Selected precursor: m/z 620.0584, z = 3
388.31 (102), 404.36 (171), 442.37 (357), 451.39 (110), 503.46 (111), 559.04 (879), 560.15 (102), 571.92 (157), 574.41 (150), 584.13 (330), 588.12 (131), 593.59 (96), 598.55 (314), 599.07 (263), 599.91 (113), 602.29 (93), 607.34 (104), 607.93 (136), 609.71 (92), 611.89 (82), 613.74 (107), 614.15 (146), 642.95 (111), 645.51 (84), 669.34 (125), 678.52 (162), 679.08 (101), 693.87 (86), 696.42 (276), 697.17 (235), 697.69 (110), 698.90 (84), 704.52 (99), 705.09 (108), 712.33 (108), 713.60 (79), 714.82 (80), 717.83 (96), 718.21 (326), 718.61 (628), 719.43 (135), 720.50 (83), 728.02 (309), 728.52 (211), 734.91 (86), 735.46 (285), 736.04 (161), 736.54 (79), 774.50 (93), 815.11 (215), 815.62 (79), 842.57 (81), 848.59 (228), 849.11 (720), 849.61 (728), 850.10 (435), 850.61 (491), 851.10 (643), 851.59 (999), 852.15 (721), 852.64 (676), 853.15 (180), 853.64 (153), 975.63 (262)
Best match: [TMTpro]-VVAAAGSDK[TMTpro]K[TMTpro]
Estimated confidence: near certain, 99%
Theoretical neutral mass: 1857.1505 Da
Share of listed intensity explained: 14%
Identified fragments: 451.39 [y1], 442.37 [y2^2], 571.92 [y5^2], 607.34 [y6^2], 642.95 [y7^2], 678.52 [y8^2], 728.02 [y9^2], 404.36 [b1], 503.46 [b2], 574.41 [b3], 645.51 [b4], 975.63 [b8], 704.52 [b9^2]

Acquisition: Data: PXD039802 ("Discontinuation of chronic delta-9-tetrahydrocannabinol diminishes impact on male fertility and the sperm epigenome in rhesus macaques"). Sample species: Macaca mulatta. Experimental condition: run type: fraction series; material: seminal fluid; mixed conditions: pre-THC, moderate THC, heavy THC and post-discontinuation samples plus pooled reference. The proteins were cleaved with trypsin. The measurements were made on Orbitrap Fusion. Low-resolution MS/MS; allow 0.5 m/z on fragment masses.